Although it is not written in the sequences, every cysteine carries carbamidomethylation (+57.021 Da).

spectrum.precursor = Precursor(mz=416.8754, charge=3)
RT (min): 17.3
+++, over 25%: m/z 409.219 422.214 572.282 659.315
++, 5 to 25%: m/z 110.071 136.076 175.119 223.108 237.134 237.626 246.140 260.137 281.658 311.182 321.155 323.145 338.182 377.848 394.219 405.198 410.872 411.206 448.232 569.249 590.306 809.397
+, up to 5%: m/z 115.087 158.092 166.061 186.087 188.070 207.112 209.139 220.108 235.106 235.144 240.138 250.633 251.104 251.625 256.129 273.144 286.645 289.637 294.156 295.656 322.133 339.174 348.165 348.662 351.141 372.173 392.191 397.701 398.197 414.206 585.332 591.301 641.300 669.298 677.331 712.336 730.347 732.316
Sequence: VHGQPASYAYR
Estimated probability: 99%
Other candidates: none in contention
Modified residues: none
Calculated mass: 1247.6047 Da
Error: -0.3 ppm
Intensity explained: 81%
Bond coverage: 9 of 10
Order not fixed by the main ion series: V1-H2
Assigned peaks:
110.071: immonium H
136.076: immonium Y
158.092: y1-NH3
175.119: y1
186.087: internal GQ
207.112: internal YA-CO
209.139: a2
223.108: internal SY-CO
235.106: internal YA
237.134: b2
251.104: internal SY
251.625: b5-NH3(2+)
256.129: internal PAS
260.137: b5(2+)
286.645: y4(2+)
294.156: b3
295.656: b6(2+)
321.155: y2-NH3
323.145: internal HGQ
338.182: y2
339.174: b7(2+)
392.191: y3-NH3
394.219: a4
405.198: y7-H2O(2+)
409.219: y3
410.872: precursor-H2O(3+)
411.206: precursor-H2O(3+) M+1
414.206: y7(2+)
422.214: b4
572.282: y4
590.306: b6
641.300: y5-H2O
659.315: y5
677.331: b7
712.336: y6-H2O
730.347: y6
809.397: y7-H2O

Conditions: Recorded for this sample: run type: standard. Fragmentation type: HCD. Sample: chemically synthesised peptides.